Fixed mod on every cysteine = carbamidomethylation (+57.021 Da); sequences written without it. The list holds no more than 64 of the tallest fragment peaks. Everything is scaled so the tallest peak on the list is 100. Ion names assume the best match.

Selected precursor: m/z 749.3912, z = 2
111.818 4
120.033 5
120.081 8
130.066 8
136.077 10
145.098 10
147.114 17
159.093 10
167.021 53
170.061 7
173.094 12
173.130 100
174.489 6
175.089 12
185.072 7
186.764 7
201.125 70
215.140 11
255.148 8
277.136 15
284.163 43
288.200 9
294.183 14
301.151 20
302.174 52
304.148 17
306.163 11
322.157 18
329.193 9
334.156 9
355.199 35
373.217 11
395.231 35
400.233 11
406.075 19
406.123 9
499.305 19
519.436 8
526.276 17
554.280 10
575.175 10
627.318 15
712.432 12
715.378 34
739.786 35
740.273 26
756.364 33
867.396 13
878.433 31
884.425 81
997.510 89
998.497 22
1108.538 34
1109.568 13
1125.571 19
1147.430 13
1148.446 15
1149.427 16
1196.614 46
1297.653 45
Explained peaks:
  147.114 y1 +K
  294.183 y2 +F
  395.231 y3 +T
  526.276 y4 +M
  627.318 y5 +T
  756.364 y6 +E
  884.425 y7 +Q
  997.510 y8 +L
  1125.571 y9 +Q
  1196.614 y10 +A
  1297.653 y11 +T
  201.125 b2 +SL
  302.174 b3 +T
  867.396 y7-NH3
  1108.538 y9-NH3
  554.280 y9-H2O++
  284.163 b3-H2O
  355.199 b4-H2O
  173.130 a2
  145.098 int TA-CO
  173.094 int TA
  215.140 int LT
  301.151 int TAQ
  120.081 immonium F
Candidate sequences:
1. SLTAQLQETMTFK: almost certain
PTMs: none
Chemical formula: C65H108N16O22S
Monoisotopic mass: 1496.7545 Da
Precursor mass error: +8.9 ppm
Explained intensity: 61%
Protein: Zinc finger protein 445 (ZNF445, P59923)
Measured neutral mass: 1496.768 Da
Order not shown by the fragments: S1-L2

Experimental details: Sample from Homo sapiens. Proteins were subjected to digestion with trypsin. Fragmentation type: HCD.